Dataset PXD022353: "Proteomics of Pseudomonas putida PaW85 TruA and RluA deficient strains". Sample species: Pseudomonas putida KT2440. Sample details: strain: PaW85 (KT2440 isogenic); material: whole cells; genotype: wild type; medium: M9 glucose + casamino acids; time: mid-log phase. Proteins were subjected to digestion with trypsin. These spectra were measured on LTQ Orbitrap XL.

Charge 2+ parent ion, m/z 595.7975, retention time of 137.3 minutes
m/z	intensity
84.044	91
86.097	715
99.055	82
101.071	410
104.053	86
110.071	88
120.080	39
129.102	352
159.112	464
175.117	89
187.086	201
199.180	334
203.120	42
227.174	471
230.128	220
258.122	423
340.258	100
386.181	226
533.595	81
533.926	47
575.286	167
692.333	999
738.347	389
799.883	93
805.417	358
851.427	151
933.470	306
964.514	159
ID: AWQLPEQYR (probable, 90%)
PTMs: none
Calculated mass: 1189.5880 Da
Backbone bonds with an ion: 4 of 8
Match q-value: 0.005
Taxon: Pseudomonas putida
Stretches of unproven order: A1-W2, P5-Y8
Fragment annotation: 175.117: y1; 692.333: y5; 805.417: y6; 933.470: y7; 258.122: b2; 386.181: b3; 230.128: a2; 84.044: immonium E-H2O; 86.097: immonium L/I; 101.071: immonium Q